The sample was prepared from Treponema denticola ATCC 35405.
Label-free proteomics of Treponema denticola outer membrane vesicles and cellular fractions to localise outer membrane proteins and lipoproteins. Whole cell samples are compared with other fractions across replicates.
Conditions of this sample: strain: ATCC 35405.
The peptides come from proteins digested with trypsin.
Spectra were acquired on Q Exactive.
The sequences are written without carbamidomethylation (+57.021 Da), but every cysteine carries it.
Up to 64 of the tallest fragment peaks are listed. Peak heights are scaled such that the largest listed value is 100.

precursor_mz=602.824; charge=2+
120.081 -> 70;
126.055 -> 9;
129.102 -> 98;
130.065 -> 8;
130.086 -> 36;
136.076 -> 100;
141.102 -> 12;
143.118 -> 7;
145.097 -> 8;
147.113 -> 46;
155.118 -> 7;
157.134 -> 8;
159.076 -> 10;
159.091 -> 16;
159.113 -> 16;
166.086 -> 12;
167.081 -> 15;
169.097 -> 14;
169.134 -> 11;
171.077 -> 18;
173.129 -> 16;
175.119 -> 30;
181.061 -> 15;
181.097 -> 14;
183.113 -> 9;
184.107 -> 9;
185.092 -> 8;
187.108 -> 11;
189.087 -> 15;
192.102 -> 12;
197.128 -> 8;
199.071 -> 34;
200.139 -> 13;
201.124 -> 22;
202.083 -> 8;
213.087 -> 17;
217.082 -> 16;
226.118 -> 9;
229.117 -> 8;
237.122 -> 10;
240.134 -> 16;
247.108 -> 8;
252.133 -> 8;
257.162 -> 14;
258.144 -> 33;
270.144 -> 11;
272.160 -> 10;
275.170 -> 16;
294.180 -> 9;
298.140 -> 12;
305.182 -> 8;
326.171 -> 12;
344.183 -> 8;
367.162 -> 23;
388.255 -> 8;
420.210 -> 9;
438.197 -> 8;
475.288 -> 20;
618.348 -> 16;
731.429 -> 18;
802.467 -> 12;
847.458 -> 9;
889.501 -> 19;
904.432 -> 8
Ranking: {"ESVSALE(+14.02)SLQK": "90%"}
Molecular formula: C51H89N13O20; Calculated monoisotopic mass: 1203.6347 Da; Backbone bonds with an ion: 9 of 10; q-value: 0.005; Neutral mass: 1203.633 Da; Order taken from the database: E1-S2
Peaks accounted for: {"y1-H2O+": 129.102, "y1-NH3+": 130.086, "y1+": 147.113, "a2+": 189.087, "b2-H2O+": 199.071, "b2+": 217.082, "y2-H2O+": 257.162, "y2-NH3+": 258.144, "int SAL": 272.160, "y2+": 275.170, "b3-H2O+": 298.140, "int LE(+14.02)S-H2O": 326.171, "int LE(+14.02)S": 344.183, "y3+": 388.255, "y4+": 475.288, "y5+": 618.348, "y6+": 731.429, "y7+": 802.467, "y8+": 889.501}